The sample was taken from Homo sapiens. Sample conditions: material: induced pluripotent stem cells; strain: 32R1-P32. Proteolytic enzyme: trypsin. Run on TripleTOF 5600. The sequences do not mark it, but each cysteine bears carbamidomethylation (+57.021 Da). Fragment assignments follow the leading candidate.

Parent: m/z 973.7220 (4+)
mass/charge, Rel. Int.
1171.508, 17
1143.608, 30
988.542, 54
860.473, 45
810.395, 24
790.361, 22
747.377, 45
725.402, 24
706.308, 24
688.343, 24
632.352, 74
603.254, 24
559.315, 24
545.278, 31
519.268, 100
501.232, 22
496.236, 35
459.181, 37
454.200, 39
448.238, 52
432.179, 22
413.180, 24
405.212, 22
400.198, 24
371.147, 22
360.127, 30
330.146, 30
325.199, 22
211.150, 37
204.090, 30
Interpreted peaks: 519.268 is y(4), 632.352 is y(5), 988.542 is y(8), 448.238 is y(3), 747.377 is y(6), 860.473 is y(7), 405.212 is internal GFIS
First choice: VDDEILGFISEATPLGGIQAASTESCNQQLDLALCR - 60%
Measured neutral mass: 3890.859 Da